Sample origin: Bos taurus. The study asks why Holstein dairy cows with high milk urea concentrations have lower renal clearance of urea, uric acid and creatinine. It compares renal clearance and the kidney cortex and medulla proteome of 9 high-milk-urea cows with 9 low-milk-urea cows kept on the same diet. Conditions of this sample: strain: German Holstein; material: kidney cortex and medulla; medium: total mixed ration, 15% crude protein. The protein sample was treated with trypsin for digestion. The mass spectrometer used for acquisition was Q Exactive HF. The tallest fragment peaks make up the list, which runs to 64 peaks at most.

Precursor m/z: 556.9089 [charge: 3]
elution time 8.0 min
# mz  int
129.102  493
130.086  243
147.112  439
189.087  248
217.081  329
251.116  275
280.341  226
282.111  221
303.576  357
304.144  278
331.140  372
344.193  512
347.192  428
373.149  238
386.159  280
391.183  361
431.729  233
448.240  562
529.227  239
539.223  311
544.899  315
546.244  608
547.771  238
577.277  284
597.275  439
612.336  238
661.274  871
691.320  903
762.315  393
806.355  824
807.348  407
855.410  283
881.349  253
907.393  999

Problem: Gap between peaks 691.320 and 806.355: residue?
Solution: Measured gap 115.035 versus residue mass 115.027: a match to aspartate (D).

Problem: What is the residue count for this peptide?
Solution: 14 residues long.

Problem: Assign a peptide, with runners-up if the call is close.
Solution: RM(ox)QNDTTDNETAEK
Confidence in the match: 99%

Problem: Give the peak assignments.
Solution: y1-18 = 129.102, y1-17 = 130.086, y1 = 147.112, DT-28 internal = 189.087, DT internal = 217.081, b2 = 304.144, b5^2 = 331.140, y3 = 347.192, b6-17^2 = 373.149, y4 = 448.240, b4-17 = 529.227, b4 = 546.244, y5 = 577.277, b5-64 = 597.275, b5 = 661.274, y6 = 691.320, b6 = 762.315, y7 = 806.355, y8 = 907.393

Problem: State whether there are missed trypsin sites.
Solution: 1, C-terminal to R1.